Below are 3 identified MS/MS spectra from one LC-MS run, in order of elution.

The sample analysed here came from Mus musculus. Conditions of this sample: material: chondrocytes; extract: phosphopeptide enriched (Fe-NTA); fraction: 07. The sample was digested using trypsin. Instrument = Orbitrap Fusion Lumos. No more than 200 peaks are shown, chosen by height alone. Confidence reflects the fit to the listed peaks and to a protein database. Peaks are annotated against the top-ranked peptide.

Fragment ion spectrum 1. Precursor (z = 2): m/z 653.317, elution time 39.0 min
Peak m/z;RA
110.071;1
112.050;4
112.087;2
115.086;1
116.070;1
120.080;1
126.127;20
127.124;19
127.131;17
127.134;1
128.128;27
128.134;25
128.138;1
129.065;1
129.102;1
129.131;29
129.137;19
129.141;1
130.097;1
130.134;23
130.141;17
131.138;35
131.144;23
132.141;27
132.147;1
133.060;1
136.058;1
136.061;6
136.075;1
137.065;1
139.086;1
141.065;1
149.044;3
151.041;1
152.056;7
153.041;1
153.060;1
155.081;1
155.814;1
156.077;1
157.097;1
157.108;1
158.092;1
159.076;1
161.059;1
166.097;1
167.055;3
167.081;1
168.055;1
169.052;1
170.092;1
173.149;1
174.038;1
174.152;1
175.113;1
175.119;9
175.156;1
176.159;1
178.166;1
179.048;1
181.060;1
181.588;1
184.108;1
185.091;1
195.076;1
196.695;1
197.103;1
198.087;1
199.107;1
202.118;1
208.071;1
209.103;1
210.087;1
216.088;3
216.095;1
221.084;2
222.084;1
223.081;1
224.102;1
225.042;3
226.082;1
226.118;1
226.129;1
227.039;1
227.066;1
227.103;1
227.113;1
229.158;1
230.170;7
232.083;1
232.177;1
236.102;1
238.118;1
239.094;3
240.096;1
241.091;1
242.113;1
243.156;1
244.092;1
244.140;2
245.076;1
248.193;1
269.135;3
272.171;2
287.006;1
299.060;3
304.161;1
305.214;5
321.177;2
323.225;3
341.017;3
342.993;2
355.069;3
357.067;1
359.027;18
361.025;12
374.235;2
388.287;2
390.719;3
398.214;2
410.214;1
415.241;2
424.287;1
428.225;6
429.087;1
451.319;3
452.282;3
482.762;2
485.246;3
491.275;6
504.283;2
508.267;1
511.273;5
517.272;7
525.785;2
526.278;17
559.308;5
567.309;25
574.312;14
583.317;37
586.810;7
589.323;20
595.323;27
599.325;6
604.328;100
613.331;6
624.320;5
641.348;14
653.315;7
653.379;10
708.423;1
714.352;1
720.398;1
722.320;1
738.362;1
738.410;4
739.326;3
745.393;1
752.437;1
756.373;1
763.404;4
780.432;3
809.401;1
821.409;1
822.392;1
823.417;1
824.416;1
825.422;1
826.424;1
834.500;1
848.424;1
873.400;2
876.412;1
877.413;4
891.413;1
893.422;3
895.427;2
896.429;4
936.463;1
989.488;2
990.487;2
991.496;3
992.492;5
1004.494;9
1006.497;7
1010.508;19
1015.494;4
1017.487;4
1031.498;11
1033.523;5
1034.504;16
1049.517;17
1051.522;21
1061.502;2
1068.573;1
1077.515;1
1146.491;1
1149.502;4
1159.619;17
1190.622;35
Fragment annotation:
112.087	imm. R-NH3
120.080	imm. F
126.127	reporter ion
127.124	reporter ion
127.131	reporter ion
127.134	reporter ion
128.128	reporter ion
128.134	reporter ion
128.138	reporter ion
129.131	reporter ion
129.137	reporter ion
129.141	reporter ion
130.134	reporter ion
130.141	reporter ion
131.138	reporter ion
131.144	reporter ion
132.141	reporter ion
132.147	reporter ion
157.108	y1-H2O
158.092	y1-NH3
175.119	y1
244.140	y2-H3PO4
305.214	cleaved tag
321.177	y6-H3PO4(2+)
390.719	b4(2+)
398.214	int. GRPS
424.287	a1
428.225	y4-H3PO4
452.282	b1
482.762	b6(2+)
517.272	b7-H3PO4(2+)
567.309	b2
604.328	parent-H3PO4(2+)
641.348	y6-H3PO4
653.315	parent(2+)
739.326	y6
752.437	a4
756.373	y7-H3PO4
763.404	b4-NH3
780.432	b4
Potential peptides:
1) [+304.2071]-FDGRPSS[+79.9663]R | 95%
Modifications: a TMTpro tag on the N-terminus and phosphorylation on S7
Molecular formula: C46[13C]7H86N15[15N]2O19P
Explained intensity: 48%
Source protein: Kin of IRRE-like protein 1 (Kirrel1, Q80W68)
Position in protein: 665-672
Observed mass: 1304.619 Da
Residues the ladder does not order: G3-R4, P5-S6

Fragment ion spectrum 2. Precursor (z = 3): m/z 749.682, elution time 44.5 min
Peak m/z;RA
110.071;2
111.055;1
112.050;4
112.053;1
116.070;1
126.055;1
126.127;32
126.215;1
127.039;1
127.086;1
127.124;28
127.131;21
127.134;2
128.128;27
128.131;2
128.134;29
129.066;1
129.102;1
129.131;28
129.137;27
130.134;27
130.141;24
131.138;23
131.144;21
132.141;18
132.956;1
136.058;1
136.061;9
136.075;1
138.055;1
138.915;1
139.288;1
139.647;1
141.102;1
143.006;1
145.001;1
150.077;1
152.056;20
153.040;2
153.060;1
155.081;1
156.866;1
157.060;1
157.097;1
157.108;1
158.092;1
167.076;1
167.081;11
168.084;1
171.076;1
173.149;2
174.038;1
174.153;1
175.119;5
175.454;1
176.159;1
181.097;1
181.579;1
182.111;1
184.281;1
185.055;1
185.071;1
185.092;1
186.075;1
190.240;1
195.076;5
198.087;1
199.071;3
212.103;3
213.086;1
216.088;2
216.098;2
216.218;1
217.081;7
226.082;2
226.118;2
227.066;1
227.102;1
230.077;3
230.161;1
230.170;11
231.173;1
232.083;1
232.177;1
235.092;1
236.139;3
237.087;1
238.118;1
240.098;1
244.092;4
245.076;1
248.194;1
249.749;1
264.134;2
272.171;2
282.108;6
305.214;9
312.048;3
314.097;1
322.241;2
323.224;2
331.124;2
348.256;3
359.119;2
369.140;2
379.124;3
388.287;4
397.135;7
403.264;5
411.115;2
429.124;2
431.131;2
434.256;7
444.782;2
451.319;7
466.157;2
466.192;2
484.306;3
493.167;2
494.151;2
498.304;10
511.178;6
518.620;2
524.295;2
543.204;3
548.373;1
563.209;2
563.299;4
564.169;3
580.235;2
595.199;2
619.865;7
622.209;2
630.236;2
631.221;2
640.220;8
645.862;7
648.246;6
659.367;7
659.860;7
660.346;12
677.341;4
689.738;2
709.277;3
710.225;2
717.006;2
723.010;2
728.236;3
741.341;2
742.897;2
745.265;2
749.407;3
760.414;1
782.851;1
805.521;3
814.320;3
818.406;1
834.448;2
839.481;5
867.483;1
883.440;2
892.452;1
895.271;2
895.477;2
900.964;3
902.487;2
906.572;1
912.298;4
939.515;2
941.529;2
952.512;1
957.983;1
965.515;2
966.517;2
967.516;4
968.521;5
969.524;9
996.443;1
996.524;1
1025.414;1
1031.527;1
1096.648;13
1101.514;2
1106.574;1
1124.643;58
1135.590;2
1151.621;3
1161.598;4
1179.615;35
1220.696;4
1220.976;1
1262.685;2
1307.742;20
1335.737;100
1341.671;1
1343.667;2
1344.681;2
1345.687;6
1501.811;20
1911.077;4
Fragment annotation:
126.127	reporter ion
127.124	reporter ion
127.131	reporter ion
127.134	reporter ion
128.128	reporter ion
128.131	reporter ion
128.134	reporter ion
129.131	reporter ion
129.137	reporter ion
130.134	reporter ion
130.141	reporter ion
131.138	reporter ion
131.144	reporter ion
132.141	reporter ion
217.081	y2-H2O
235.092	y2
305.214	cleaved tag
331.124	y3-H2O
359.119	int. DNE
434.256	b1
498.304	b3(2+)
543.204	int. PSDNE
563.299	b2
564.169	int. PS[+79.9663]PSD
630.236	y6-H2O
631.221	y6-NH3
648.246	y6
659.367	b6-H2O(2+)
659.860	b6-NH3(2+)
814.320	y8-H3PO4
883.440	b10-H2O(2+)
895.271	y8-NH3
900.964	b11-H3PO4(2+)
912.298	y8
957.983	b12-H3PO4(2+)
1025.414	y10-H3PO4
1096.648	a4
1124.643	b4
1307.742	a6
1335.737	b6
1501.811	b8-H3PO4
Potential peptides:
1) [+304.2071]-EEK[+304.2071]EPNPS[+79.9663]PSDNES | 98%
Modifications: a TMTpro tag on the N-terminus, a TMTpro tag on K3 and phosphorylation on S8
Molecular formula: C78[13C]14H146N19[15N]4O39P
Explained intensity: 60%
Source protein: Transmembrane protein 154 (Tmem154, Q8C4Q9)
Position in protein: 168-181
Observed mass: 2246.024 Da
Residues the ladder does not order: P5-N6, P7-S8, P9-N12, E13-S14

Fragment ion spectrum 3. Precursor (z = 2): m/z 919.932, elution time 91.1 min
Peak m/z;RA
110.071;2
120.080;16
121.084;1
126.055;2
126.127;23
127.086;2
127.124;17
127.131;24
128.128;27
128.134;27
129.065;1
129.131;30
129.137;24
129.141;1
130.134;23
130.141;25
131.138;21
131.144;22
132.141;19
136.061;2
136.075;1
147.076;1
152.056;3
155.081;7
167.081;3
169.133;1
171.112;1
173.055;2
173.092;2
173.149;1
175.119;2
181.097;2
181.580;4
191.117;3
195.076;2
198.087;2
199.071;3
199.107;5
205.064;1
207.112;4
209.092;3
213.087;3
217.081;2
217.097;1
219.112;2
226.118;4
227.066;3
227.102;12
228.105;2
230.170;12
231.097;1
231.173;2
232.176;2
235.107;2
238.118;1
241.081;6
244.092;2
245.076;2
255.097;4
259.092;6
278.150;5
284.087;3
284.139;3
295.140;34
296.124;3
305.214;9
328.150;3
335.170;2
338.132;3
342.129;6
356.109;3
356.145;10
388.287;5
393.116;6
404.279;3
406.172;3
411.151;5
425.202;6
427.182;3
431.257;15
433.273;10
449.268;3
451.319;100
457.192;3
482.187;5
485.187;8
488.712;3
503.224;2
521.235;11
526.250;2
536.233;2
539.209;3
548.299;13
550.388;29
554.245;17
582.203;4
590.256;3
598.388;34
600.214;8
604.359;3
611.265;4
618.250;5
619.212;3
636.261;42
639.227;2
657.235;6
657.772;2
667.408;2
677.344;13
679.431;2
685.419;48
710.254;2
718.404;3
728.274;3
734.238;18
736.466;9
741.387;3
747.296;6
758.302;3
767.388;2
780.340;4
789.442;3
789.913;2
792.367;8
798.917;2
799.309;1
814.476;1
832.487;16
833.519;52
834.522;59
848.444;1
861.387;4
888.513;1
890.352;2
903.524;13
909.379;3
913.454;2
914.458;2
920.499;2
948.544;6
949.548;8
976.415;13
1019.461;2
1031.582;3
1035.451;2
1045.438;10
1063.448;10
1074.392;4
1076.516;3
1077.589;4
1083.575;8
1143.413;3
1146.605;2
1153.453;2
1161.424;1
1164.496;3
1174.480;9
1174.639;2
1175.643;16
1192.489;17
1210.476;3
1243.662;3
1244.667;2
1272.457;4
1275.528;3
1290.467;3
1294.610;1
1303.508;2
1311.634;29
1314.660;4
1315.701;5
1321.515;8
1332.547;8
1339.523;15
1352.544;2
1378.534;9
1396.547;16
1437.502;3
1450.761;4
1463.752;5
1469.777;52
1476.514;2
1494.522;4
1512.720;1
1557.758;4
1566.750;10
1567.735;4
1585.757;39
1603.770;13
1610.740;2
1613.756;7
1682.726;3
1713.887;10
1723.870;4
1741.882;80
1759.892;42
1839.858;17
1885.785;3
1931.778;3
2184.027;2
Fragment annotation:
126.127	reporter ion
127.124	reporter ion
127.131	reporter ion
128.128	reporter ion
128.134	reporter ion
129.131	reporter ion
129.137	reporter ion
129.141	reporter ion
130.134	reporter ion
130.141	reporter ion
131.138	reporter ion
131.144	reporter ion
132.141	reporter ion
255.097	b2-H2O
305.214	cleaved tag
427.182	b4
451.319	y1
550.388	y2
736.466	y3
833.519	y4
948.544	y5
1077.589	y6
1174.639	y7
1243.662	y8-H3PO4
1244.667	y8-H3PO4 iso1
1566.750	y11
Potential peptides:
1) [+42.0106]-TEPGAS[+79.9663]PEDPWVK[+304.2071] | 99%
Modifications: acetylation on the N-terminus, phosphorylation on S6 and a TMTpro tag on K13
Molecular formula: C73[13C]7H121N16[15N]2O29P
Explained intensity: 30%
Source protein: Max-like protein X (Mlx, O08609)
Position in protein: 2-14
Observed mass: 1837.849 Da
Residues the ladder does not order: T1-E2, P3-G4, A5-S6